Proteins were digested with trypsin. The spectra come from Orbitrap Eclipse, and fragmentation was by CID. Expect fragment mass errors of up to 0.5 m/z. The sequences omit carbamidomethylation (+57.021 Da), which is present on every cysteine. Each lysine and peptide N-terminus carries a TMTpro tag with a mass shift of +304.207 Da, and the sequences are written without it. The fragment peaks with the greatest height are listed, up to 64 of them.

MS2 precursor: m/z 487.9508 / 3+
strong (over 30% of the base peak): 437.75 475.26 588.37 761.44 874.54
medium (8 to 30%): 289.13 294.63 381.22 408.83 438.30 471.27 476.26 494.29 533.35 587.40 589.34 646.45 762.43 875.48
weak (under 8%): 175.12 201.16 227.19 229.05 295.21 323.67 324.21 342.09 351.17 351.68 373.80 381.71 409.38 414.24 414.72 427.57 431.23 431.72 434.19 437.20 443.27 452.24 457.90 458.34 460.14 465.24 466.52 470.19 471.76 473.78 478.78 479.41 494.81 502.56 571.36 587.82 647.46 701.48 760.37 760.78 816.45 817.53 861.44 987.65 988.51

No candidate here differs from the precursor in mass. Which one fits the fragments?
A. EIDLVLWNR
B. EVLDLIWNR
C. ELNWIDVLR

B, peptide EVLDLIWNR.

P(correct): 0.99
Ion assignments:
289.13  y2+
294.63  y4++
351.17  y5++
381.22  b4++
408.83  y6++
437.75  b5++
465.24  y7++
475.26  y3+
476.26  y3+ iso1
494.29  b6++
533.35  b2+
587.40  b7++
588.37  y4+
589.34  y4+ iso1
646.45  b3+
647.46  b3+ iso1
701.48  y5+
761.44  b4+
762.43  b4+ iso1
816.45  y6+
817.53  y6+ iso1
874.54  b5+
875.48  b5+ iso1
987.65  b6+
988.51  b6+ iso1